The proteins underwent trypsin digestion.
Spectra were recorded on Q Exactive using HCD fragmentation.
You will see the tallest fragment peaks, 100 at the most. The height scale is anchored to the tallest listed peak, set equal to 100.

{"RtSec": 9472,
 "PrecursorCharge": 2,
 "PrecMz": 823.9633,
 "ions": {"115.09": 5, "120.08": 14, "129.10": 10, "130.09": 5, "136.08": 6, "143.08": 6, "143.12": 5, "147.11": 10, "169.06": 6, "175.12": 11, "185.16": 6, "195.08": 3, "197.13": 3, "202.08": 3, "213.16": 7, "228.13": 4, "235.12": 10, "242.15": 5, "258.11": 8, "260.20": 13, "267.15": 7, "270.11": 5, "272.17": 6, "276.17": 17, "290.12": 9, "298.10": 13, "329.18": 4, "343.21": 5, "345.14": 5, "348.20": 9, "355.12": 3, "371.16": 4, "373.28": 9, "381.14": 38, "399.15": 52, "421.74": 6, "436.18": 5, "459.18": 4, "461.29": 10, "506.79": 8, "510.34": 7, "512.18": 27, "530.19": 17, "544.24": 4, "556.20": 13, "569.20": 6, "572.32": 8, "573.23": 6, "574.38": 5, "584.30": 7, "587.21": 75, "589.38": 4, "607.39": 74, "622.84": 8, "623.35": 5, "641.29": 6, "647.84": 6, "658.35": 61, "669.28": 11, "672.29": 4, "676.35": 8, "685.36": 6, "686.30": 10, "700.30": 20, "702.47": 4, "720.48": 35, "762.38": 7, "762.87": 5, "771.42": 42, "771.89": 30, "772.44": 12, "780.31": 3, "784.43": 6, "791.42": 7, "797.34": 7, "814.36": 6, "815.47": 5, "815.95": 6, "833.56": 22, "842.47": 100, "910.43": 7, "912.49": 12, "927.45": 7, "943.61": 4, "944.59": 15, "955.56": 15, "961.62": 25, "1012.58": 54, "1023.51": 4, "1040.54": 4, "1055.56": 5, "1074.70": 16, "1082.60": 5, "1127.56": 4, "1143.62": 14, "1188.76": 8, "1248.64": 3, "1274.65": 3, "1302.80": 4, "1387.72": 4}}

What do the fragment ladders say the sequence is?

Given a precursor m/z of 823.9633 and a charge of 2+, the neutral mass equals 1645.912 Da.

The y-ion series, read from the C-terminus, with a start of 19.018 (water plus a proton):
y1 147.11: +128.09 = K
y2 260.20: +113.09 = L/I
y3 373.28: +113.08 = L/I
y4 510.34: +137.06 = H
y5 607.39: +97.05 = P
y6 720.48: +113.09 = L/I
y7 833.56: +113.08 = L/I
y8 961.62: +128.06 = Q
y9 1074.70: +113.08 = L/I
y11 1302.80: +228.10 = a gap (could be D + L/I, or E + V, or M + P, or N + N, in either order)
Going from the last y ion to the whole peptide (MH+): 344.12 = residues left unassigned

Reading from the N-terminal end, the b series starts at a proton (1.007):
b2 143.08: +142.07 = tentatively A + A
b3 258.11: +115.03 = D
b4 345.14: +87.03 = S
b5 459.18: +114.04 = N
b6 573.23: +114.05 = N
b7 686.30: +113.07 = L/I
b8 814.36: +128.06 = Q
b9 927.45: +113.09 = L/I
b10 1040.54: +113.09 = L/I
b12 1274.65: +234.11 = a gap (could be A + Y, or F + S, or H + P, in either order)
b13 1387.72: +113.07 = L/I
From the last b ion to the whole peptide (MH+, less water): 241.19 = a gap (could be K + L/I, in either order)

What the steps support is [142.07]DSNNLQLLPHLLK; they leave the rest open. L stands for leucine or isoleucine, which have the same mass.

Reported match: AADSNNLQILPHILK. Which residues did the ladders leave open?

142.07: AA, 142.074 by calculation
Whole peptide: calculated 1645.915 Da, measured 1645.912.

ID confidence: 0.99
Fragment assignments: y5 at 607.39, y6 at 720.48, y8 at 961.62, y7 at 833.56, y9 at 1074.70, y8-NH3 at 944.59, b6-NH3 at 556.20, y2 at 260.20, b7-NH3 at 669.28, internal-ILPH at 461.29, b7 at 686.30, y1-H2O at 129.10, y1 at 147.11, y3 at 373.28, internal-LPH at 348.20, b3 at 258.11, b8-NH3 at 797.34, b9 at 927.45, y4 at 510.34, b9-NH3 at 910.43, b2 at 143.08, b13-H2O++ at 685.36, b6 at 573.23, b8 at 814.36, y1-NH3 at 130.09, b4 at 345.14, a2 at 115.09, b10-NH3 at 1023.51, b10 at 1040.54, y11 at 1302.80, b13 at 1387.72, b5 at 459.18, b12 at 1274.65